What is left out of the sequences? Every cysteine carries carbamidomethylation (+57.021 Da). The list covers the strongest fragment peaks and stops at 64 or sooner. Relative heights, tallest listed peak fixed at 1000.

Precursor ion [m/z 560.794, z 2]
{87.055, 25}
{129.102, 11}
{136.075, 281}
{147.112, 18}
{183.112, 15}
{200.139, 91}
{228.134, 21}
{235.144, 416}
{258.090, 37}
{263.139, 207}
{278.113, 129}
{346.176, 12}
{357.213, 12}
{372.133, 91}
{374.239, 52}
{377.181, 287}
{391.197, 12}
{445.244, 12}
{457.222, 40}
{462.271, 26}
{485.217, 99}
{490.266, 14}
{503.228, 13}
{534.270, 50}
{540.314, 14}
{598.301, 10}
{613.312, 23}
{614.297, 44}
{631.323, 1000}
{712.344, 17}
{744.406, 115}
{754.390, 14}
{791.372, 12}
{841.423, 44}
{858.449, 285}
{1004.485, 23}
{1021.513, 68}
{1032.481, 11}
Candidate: VYNIPCNLK
Estimated probability: 99%
Formula: C50H81N13O14S | Monoisotopic mass: 1119.5747 Da | Explained intensity: 95% | Backbone bonds with an ion: 7 of 8 | Source protein: Protein translocase subunit SecA (secA, A0A0T7APW0) | Position in protein: 945-953 | Organism: Prevotella intermedia | Precursor neutral mass: 1119.573 Da | Stretches of unproven order: N7-L8
Fragment assignments: 147.112 = y1 +K, 374.239 = y3 +NL, 534.270 = y4 +C, 631.323 = y5 +P, 744.406 = y6 +I, 858.449 = y7 +N, 1021.513 = y8 +Y, 263.139 = b2 +VY, 377.181 = b3 +N, 490.266 = b4 +I, 129.102 = y1-H2O, 357.213 = y3-NH3, 614.297 = y5-NH3, 841.423 = y7-NH3, 1004.485 = y8-NH3, 235.144 = a2, 462.271 = a4, 200.139 = int. NI-CO, 228.134 = int. NI, 258.090 = int. PC, 278.113 = int. YN, 372.133 = int. PCN, 391.197 = int. YNI, 485.217 = int. NIPC, 87.055 = imm(N), 136.075 = imm(Y)

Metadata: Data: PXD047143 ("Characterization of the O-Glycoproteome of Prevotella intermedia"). Sample species: Prevotella intermedia ATCC 25611 = DSM 20706. Sample conditions: strain: ATCC 25611. Digest: trypsin. The mass spectrometer was Orbitrap Fusion Lumos.